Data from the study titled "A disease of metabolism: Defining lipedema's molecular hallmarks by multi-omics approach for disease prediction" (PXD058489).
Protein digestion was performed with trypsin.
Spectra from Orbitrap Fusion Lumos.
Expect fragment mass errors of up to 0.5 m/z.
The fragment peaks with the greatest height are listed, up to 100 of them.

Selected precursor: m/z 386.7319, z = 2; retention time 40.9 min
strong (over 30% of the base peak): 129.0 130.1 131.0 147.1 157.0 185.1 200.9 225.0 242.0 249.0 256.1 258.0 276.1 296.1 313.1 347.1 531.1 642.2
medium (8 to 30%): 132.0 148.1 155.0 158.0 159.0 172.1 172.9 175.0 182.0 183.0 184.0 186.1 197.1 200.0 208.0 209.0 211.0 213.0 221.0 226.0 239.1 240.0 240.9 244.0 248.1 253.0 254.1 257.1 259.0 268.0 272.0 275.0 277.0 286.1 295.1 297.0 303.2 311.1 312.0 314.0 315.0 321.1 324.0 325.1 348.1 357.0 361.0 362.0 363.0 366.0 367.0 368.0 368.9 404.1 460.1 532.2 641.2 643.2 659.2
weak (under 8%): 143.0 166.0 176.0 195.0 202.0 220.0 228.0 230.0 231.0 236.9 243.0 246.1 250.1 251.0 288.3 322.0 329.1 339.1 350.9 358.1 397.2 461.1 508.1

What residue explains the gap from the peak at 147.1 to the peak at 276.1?
Measured gap 129.0 versus residue mass 129.0: a match to glutamate (E).

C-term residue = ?
Lysine [K].

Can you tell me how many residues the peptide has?
7 residues.

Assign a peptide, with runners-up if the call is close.
LQAIAEK (confidence 90%)

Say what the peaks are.
y3 347.1
y1 147.1
y1-H2O 129.0
y2 276.1
y5 531.1
b3-NH3 296.1
b2 242.0
b2-NH3 225.0
b3 313.1
y4 460.1
y5 13C 532.2
b3-H2O 295.1
y6 659.2
y6-H2O 641.2
y4 13C 461.1
y3-H2O 329.1